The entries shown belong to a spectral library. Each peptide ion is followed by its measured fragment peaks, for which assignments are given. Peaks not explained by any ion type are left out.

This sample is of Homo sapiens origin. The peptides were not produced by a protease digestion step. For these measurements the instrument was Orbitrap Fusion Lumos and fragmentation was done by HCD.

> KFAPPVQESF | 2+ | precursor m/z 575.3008
[
120.081	604 = imm F,
166.086	823 = y1,
253.118	479 = y2,
271.160	200 = b5^2+,
294.181	283 = PPV internal,
319.213	88 = a3,
329.198	99 = b3-H2O,
347.208	428 = b3,
422.240	170 = PPVQ internal,
444.261	150 = b4,
551.283	181 = PPVQE internal,
638.315	109 = PPVQES internal,
640.382	481 = b6,
706.341	133 = y6,
768.439	345 = b7,
785.381	95 = y7-H2O,
803.393	999 = y7,
897.484	379 = b8,
984.513	220 = b9
]
How sure: 0.99

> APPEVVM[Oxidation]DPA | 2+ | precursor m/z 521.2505
[
141.102	278 = a2,
169.097	231 = b2,
187.108	999 = y2,
302.135	149 = y3,
324.154	81 = PPE internal,
362.137	85 = VM[Oxidation]D internal,
395.194	101 = b4,
423.223	140 = PPEV internal,
494.262	236 = b5,
593.328	272 = b6,
687.301	135 = PEVVM[Oxidation]D internal,
740.365	99 = b7,
791.396	84 = b8-CH4SO,
855.391	506 = b8
]
How sure: 0.99